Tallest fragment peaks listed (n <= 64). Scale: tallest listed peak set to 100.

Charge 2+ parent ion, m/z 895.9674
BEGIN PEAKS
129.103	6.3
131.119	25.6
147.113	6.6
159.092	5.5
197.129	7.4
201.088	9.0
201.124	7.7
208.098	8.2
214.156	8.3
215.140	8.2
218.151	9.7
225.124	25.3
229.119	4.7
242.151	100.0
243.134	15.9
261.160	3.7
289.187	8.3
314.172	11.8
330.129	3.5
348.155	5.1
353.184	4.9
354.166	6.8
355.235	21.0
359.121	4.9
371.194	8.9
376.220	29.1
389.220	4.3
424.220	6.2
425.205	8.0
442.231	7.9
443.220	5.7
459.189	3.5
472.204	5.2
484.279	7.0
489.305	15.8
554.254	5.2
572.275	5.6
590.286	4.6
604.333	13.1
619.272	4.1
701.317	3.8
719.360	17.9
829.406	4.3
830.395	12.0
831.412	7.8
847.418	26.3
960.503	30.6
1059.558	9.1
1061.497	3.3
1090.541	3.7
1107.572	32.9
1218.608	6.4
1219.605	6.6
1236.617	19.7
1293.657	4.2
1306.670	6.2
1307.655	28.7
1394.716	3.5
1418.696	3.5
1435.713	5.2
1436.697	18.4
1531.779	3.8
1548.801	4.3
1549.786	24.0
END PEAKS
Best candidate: LQLEAQ[Deamidated]FLQDDISAAK (prob. 99%)
Calculated monoisotopic mass: 1789.9098 Da; Backbone bonds with an ion: 14 of 15; Source protein: Filensin (BFSP1, Q12934); Residues: 158-173; Neutral mass: 1789.920 Da
Peak assignments:
y1-18: 129.103
y1: 147.113
EA internal: 201.088
y2-17: 201.124
a2: 214.156
LE-28 internal: 215.140
y2: 218.151
b2-17: 225.124
DI internal: 229.119
b2: 242.151
LE internal: 243.134
FL internal: 261.160
y3: 289.187
LEA internal: 314.172
EAQ[Deamidated] internal: 330.129
AQ[Deamidated]F internal: 348.155
QLE-18 internal: 353.184
b3: 355.235
QDD internal: 359.121
QLE internal: 371.194
y4: 376.220
FLQ internal: 389.220
QLEA internal: 442.231
LQDD internal: 472.204
b4: 484.279
y5: 489.305
y6: 604.333
y7: 719.360
y8-18: 829.406
y8-17: 830.395
y8: 847.418
y9: 960.503
y10-17: 1090.541
y10: 1107.572
y11-18: 1218.608
y11-18 iso1: 1219.605
y11: 1236.617
y12: 1307.655
y13-18: 1418.696
y13: 1436.697
y14-18: 1531.779
y14: 1549.786

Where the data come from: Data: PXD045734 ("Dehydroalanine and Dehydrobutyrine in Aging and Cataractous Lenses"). The sample material stems from Homo sapiens. Enzyme used for proteolysis: trypsin. MS/MS on Q Exactive, fragmentation by HCD.